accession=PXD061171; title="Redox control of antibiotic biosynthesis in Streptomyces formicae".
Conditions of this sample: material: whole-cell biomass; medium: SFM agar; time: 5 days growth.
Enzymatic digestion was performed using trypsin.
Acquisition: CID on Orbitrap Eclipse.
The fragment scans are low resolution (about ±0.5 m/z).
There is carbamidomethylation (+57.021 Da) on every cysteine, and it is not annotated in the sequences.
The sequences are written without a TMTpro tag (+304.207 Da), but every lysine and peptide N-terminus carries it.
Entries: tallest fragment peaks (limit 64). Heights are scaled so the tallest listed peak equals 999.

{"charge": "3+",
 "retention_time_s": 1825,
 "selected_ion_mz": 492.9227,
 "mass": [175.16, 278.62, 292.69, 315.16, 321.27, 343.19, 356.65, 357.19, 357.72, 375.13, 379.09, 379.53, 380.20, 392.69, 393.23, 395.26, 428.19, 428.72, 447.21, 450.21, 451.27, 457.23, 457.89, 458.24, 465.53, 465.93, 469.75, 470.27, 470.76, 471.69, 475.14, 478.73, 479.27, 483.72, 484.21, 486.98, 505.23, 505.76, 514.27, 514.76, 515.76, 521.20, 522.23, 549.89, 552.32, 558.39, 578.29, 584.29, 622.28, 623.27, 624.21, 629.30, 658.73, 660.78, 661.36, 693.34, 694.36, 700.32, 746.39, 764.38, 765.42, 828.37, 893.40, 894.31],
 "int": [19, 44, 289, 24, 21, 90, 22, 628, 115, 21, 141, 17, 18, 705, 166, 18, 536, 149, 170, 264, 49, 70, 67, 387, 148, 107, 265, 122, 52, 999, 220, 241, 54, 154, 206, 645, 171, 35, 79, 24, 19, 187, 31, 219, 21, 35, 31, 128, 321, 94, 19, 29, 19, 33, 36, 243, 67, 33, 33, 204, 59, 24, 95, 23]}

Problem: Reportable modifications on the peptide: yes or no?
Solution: Yes, it bears oxidation on M11.

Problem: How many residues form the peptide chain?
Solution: Peptide length = 12 residues.

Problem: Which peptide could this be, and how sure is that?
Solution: AAHEAATAAGM(ox)R
Conf.: 99%

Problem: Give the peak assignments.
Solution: 175.16 [y1], 292.69 [b3(2+)], 357.19 [b4(2+)], 379.09 [y3], 392.69 [b5(2+)], 428.19 [b6(2+)], 447.21 [y9(2+) or b2], 450.21 [y4], 451.27 [y4+i], 469.75 [b7-18(2+)], 478.73 [b7(2+)], 486.98 [prec-18(3+)], 505.23 [b8-18(2+)], 514.27 [b8(2+)], 521.20 [y5], 522.23 [y5+i], 549.89 [b9(2+)], 578.29 [b10(2+)], 584.29 [b3], 622.28 [y6], 623.27 [y6+i], 693.34 [y7], 694.36 [y7+i], 764.38 [y8], 765.42 [y8+i], 893.40 [y9], 894.31 [y9+i]